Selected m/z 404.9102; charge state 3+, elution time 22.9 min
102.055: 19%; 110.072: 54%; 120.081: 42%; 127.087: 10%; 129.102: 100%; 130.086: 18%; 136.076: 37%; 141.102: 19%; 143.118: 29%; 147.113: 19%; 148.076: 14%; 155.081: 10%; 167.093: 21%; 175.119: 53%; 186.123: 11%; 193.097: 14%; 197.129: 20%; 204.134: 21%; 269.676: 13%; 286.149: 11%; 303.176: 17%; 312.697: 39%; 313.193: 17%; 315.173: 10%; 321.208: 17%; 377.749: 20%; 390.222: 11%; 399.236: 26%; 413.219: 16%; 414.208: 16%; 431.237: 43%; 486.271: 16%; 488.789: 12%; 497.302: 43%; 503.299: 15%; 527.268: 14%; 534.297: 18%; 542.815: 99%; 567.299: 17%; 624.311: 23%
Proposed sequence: KLRD[Carbamidomethyl]VLQQR
Conf.: moderate
Observed mass: 1211.709 Da
Annotation:
| m/z | ion |
|---|---|
| 175.12 | y1 |
| 286.15 | y2-17 |
| 303.18 | y2 |
| 399.24 | precursor-17(3+) |
| 414.21 | y3-17 |
| 431.24 | y3 |
| 486.27 | y7(2+) |
| 534.30 | y8-17(2+) |
| 542.82 | y8(2+) |

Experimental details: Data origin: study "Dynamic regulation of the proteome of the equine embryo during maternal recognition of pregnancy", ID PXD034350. The sample is from Equus caballus. The digesting enzyme was trypsin. Measured on Q Exactive HF (HCD).